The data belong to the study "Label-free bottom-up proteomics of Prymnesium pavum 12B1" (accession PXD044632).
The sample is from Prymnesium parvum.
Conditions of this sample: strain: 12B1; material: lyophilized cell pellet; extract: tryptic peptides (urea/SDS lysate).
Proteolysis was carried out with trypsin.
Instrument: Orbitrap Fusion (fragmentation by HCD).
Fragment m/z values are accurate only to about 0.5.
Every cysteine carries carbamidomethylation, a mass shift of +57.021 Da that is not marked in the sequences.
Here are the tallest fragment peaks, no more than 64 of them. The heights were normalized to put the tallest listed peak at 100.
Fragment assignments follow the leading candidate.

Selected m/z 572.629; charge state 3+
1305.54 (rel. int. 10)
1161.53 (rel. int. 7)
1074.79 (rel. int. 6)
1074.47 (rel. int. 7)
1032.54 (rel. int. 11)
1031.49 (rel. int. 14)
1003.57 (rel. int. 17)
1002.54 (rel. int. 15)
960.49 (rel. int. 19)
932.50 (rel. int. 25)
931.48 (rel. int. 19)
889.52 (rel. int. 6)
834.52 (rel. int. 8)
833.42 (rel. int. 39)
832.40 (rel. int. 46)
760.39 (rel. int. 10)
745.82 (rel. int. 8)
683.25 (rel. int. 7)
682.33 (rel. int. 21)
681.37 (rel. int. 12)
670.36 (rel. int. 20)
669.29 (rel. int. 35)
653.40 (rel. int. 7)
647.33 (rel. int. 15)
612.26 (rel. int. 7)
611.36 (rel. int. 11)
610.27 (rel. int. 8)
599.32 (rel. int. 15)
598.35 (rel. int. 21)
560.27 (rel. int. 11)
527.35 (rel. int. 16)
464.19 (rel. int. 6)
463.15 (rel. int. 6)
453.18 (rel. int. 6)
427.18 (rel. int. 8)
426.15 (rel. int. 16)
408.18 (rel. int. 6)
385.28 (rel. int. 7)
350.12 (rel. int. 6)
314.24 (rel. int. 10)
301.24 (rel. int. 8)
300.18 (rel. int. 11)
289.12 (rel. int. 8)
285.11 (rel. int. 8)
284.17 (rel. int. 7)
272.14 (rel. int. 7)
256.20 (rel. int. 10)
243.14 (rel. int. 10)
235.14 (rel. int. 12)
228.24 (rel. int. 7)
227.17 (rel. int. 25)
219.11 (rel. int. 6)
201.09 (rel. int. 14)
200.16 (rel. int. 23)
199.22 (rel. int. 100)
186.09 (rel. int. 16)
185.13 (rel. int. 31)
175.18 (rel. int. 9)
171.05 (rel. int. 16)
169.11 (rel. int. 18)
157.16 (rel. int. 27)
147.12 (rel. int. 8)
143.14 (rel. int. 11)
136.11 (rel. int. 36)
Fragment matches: 175.18 = y(1)+ | 289.12 = y(2)+ | 426.15 = y(3)+ | 527.35 = y(4)+ | 598.35 = y(5)+ | 669.29 = y(6)+ | 832.40 = y(7)+ | 931.48 = y(8)+ | 1002.54 = y(9)+ | 745.82 = y(15)++ | 227.17 = b(2)+ | 284.17 = b(3)+ | 235.14 = b(5)++ | 560.27 = b(12)++ | 157.16 = y(1)-H2O+ | 272.14 = y(2)-NH3+ | 408.18 = y(3)-H2O+ | 199.22 = a(2)+ | 256.20 = a(3)+ | 136.11 = imm(Y)
Possible sequences:
#1 LLGQGSSAAVYAATHNR, almost certain
Bonds covered: 12 of 16
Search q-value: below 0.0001
From protein: Calmodulin (AB1Y20_021882, A0AB34JEC8)
Residues: 120-136
Taxon: Prymnesium parvum
Residues whose order the peaks leave open: Q4-G5, S6-A8